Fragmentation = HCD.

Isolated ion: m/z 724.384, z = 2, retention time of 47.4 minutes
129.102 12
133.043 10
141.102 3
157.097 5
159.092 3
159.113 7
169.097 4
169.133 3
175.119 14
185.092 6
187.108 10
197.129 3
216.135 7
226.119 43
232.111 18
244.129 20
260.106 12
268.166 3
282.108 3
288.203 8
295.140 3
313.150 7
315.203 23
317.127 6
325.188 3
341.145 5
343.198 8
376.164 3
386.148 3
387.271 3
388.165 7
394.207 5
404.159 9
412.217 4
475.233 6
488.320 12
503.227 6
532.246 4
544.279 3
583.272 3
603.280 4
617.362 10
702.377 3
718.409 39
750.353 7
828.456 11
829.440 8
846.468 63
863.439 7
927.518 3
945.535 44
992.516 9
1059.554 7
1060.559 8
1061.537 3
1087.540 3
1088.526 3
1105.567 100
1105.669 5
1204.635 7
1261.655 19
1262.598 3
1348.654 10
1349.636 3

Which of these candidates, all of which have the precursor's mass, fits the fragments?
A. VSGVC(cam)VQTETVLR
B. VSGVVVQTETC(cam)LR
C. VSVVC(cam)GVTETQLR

A, that is, VSGVC(cam)VQTETVLR.

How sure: 99%
Annotated peaks: 129.102 (internal-GV-28), 133.043 (imm C(cam)), 157.097 (internal-GV), 159.113 (a2), 169.097 (b2-18), 175.119 (y1), 187.108 (b2), 216.135 (a3), 226.119 (b3-18), 232.111 (internal-VC(cam)-28), 244.129 (b3), 260.106 (internal-VC(cam)), 288.203 (y2), 315.203 (a4), 317.127 (internal-GVC(cam)), 325.188 (b4-18), 343.198 (b4), 387.271 (y3), 388.165 (internal-C(cam)VQ), 404.159 (internal-SGVC(cam)), 475.233 (a5), 488.320 (y4), 503.227 (b5), 544.279 (y9-18(2+)), 617.362 (y5), 718.409 (y6), 828.456 (y7-18), 829.440 (y7-17), 846.468 (y7), 927.518 (y8-18), 945.535 (y8), 1105.567 (y9), 1204.635 (y10), 1261.655 (y11)